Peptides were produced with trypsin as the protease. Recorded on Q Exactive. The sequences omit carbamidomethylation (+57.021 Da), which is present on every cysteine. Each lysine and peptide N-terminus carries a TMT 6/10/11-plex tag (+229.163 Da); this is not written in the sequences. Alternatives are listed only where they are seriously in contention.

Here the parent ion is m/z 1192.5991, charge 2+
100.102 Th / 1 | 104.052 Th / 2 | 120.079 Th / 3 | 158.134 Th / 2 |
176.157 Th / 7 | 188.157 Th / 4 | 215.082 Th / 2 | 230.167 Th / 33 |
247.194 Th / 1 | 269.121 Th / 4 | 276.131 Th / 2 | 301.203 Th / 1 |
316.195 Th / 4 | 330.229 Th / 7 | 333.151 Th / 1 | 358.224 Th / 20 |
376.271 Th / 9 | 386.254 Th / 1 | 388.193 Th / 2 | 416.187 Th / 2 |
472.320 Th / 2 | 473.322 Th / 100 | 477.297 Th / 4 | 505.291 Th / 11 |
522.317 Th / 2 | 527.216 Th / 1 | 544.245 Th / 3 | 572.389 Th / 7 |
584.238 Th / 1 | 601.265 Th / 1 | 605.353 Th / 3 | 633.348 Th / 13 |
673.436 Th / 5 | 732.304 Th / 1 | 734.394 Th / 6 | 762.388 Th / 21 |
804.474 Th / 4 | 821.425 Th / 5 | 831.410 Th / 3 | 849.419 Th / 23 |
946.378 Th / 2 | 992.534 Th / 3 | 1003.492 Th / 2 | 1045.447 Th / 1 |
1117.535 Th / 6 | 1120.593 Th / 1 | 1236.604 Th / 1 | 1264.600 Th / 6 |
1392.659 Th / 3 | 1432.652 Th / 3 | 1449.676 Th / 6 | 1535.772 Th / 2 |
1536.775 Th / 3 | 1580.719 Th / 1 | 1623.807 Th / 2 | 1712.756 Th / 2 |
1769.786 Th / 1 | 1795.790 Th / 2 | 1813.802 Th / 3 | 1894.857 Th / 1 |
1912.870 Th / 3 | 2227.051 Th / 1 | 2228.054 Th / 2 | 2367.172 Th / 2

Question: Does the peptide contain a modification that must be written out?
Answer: No reportable modification.

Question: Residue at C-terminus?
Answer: Residue: lysine (K).

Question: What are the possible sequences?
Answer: QFQESPGNFQGMMTVPK, almost certain, 99%

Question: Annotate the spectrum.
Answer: imm(M) (104.052); imm(F) (120.079); cleaved tag (230.167); int PGN (269.121); int FQ (276.131); a1+ (330.229); int FQG (333.151); b1+ (358.224); y1+ (376.271); int PGNF (416.187); y2+ (473.322); a2+ (477.297); b2+ (505.291); int PGNFQ (544.245); y3+ (572.389); int PGNFQG (601.265); a3+ (605.353); b3+ (633.348); y4+ (673.436); a4+ (734.394); b4+ (762.388); y5+ (804.474); a5+ (821.425); b5-H2O+ (831.410); b5+ (849.419); y7+ (992.534); b7+ (1003.492); b8+ (1117.535); y8+ (1120.593); a9+ (1236.604); b9+ (1264.600); b10+ (1392.659); b11-NH3+ (1432.652); b11+ (1449.676); y12+ (1535.772); y12+ M+1 (1536.775); b12+ (1580.719); b14-NH3+ (1795.790); b15-NH3+ (1894.857)

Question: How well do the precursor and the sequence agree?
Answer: From the calculated m/z, 1192.6108, an error of -9.8 ppm follows.

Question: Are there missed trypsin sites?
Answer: Missed sites: 0.